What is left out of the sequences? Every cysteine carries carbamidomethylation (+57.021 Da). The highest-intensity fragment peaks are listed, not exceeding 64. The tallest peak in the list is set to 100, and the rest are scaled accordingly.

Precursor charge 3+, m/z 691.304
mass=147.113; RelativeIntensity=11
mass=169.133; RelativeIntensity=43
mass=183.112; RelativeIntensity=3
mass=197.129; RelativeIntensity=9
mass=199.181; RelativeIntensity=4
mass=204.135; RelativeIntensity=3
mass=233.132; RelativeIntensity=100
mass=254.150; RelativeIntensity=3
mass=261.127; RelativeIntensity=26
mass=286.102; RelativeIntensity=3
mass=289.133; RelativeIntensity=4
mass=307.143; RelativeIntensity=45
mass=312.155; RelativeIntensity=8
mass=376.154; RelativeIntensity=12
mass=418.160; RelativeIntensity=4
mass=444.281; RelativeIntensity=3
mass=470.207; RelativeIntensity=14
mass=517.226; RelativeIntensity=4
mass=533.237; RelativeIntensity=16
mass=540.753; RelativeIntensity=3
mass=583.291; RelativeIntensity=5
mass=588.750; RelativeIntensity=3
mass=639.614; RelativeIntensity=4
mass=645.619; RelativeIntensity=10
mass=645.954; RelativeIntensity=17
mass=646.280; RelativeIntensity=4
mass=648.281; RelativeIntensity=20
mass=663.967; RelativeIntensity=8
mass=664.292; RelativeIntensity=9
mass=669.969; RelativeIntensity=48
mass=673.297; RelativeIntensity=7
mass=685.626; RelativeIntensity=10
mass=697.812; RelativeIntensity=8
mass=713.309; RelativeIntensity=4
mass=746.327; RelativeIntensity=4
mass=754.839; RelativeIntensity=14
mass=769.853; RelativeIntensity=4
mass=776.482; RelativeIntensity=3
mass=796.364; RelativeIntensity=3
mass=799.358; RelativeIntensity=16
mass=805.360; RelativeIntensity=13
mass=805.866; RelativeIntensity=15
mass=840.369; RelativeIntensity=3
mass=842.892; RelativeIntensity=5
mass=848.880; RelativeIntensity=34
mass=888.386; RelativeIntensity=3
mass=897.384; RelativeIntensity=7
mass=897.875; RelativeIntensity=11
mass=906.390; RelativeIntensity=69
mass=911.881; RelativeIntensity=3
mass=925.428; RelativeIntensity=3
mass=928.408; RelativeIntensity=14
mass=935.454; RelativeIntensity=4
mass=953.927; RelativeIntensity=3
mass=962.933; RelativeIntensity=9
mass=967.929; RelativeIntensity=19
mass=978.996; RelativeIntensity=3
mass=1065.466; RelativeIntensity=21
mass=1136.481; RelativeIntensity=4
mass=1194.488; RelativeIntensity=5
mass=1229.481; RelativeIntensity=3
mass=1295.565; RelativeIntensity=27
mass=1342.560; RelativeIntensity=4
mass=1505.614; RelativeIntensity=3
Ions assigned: y1 (147.113), b2-CH4SO (197.129), a2 (233.132), b2 (261.127), y2-H2O (289.133), y2 (307.143), b3-CH4SO (312.155), b3 (376.154), internal-DSTN (418.160), y3 (470.207), y8 2+ (533.237), y4 (583.291), y9-H2O 2+ (588.750), y10 2+ (648.281), parent-CH4SO 3+ (669.969), parent-NH3 3+ (685.626), y11 2+ (697.812), y12-NH3 2+ (746.327), y12 2+ (754.839), y13-H2O 2+ (796.364), y6 (799.358), y13 2+ (805.360), y13 2+ 13C (805.866), y14-NH3 2+ (840.369), y14 2+ (848.880), y15-H2O 2+ (897.384), y15-NH3 2+ (897.875), y15 2+ (906.390), y7 (928.408), y16-H2O 2+ (953.927), y16 2+ (962.933), y8 (1065.466), y10 (1295.565), b12-H2O (1342.560)
Ranking:
  M[Oxidation]LDSTNVTEHESELYCK | 99%
Matched intensity: 76%
Bonds covered: 14 of 16
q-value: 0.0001
Protein's organism: Psylliodes chrysocephalus
Neutral mass: 2070.890 Da
Stretches of unproven order: T8-E9, S12-E13

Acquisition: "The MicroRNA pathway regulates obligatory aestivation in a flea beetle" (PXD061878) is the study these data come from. Species: Psylliodes chrysocephalus. Conditions of this sample: material: whole body, adult females (pool of 4). The protein sample was treated with trypsin for digestion. Instrument used: Q Exactive. Fragmentation used: HCD.